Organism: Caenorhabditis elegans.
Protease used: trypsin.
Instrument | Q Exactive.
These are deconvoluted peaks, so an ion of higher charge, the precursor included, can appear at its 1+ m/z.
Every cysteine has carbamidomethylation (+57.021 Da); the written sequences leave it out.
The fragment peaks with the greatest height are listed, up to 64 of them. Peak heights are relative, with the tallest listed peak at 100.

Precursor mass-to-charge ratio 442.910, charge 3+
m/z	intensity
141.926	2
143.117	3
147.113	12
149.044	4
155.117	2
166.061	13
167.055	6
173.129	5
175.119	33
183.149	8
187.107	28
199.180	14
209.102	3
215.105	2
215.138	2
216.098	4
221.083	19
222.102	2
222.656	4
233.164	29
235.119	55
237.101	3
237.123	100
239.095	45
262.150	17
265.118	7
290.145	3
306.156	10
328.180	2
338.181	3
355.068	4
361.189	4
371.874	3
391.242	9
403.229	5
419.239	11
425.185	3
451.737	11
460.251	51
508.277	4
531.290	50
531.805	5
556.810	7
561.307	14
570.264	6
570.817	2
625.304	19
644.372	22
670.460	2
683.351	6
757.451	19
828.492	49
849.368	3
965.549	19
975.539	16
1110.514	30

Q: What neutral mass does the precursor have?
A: 1325.708 Da [(m/z − 1.00728) × 3].

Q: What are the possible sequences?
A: TYPHAIIAGIDR
Confidence: 99%

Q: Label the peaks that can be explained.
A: y1 (175.12), y2 (290.15), y3 (403.23), y4 (460.25), y5 (531.29), y6 (644.37), y7 (757.45), y8 (828.49), y9 (965.55), y10 2+ (531.81), b2 (265.12), b5 (570.26), b6 (683.35), a2 (237.12), int HA (209.10), int PH (235.12), int PHA (306.16), int PHAI (419.24)

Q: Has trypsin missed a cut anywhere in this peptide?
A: No missed sites.

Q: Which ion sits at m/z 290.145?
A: m/z: 290.145 | Ion: y2 | Description: the last 2 residues (DR), charge 1+

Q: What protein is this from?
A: Large ribosomal subunit protein eL27 (rpl-27, P91914), residues 37 to 48.